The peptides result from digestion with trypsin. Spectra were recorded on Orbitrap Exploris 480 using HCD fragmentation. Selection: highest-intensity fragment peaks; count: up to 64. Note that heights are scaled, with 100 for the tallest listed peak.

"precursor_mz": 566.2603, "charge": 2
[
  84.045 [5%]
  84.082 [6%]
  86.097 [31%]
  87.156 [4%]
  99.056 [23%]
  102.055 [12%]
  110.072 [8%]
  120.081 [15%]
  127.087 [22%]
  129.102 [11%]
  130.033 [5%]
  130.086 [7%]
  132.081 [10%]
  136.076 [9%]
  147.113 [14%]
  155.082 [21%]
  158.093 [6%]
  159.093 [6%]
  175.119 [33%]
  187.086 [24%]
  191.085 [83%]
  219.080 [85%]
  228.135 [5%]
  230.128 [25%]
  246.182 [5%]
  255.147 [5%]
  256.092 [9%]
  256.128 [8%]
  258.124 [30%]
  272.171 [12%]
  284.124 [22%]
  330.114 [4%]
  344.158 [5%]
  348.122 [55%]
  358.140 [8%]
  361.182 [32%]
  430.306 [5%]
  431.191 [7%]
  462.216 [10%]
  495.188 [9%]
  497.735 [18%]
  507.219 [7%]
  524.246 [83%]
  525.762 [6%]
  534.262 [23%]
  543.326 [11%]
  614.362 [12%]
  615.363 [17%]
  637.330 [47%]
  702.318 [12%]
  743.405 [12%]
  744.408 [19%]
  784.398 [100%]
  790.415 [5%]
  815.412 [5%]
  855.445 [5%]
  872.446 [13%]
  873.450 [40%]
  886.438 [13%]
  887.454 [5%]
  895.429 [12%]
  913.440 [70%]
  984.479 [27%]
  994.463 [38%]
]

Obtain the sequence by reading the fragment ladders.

The uncharged mass of the precursor at m/z 566.2603 (2+) is 1130.506 Da.

Stepping through the y ions from the C-terminus, beginning from water plus a proton (19.018):
y1 175.119: +156.101 = R
y? 361.182: +186.063 = maybe W, or A + D, or E + G; order not shown
y? 524.246: +163.064 = Y
y? 637.330: +113.084 = L/I
y? 784.398: +147.068 = F
y? 913.440: +129.042 = E
y? 984.479: +71.039 = A
Difference between MH+ and the last y ion: 147.03 = M(+15.99)

The b ions, taken from the N-terminus, build up from a proton (1.007):
b2 219.080: +218.073 = maybe A + M(+15.99), or M + S; order not shown
b3 348.122: +129.042 = E
b4 495.188: +147.066 = F

Together the steps give M(ox)AEFLY{186.063}R, with each open stretch written as its mass. Any L could be I.

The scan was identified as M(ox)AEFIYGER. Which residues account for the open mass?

186.063: GE, 186.064 by calculation
Its calculated mass is 1130.507 Da, and the precursor gives 1130.506.

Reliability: firm, 99%
Peak assignments: 84.045 [Imm-E-H2O], 86.097 [Imm-L/I], 102.055 [Imm-E], 120.081 [Imm-F], 136.076 [Imm-Y], 155.082 [b2-CH4SO], 158.093 [y1-NH3], 175.119 [y1], 191.085 [a2], 219.080 [b2], 284.124 [b3-CH4SO], 330.114 [b3-H2O], 344.158 [y3-NH3], 348.122 [b3], 361.182 [y3], 431.191 [b4-CH4SO], 495.188 [b4], 507.219 [y4-NH3], 524.246 [y4], 534.262 [prec-CH4SO++], 637.330 [y5], 784.398 [y6], 895.429 [y7-H2O], 913.440 [y7], 984.479 [y8]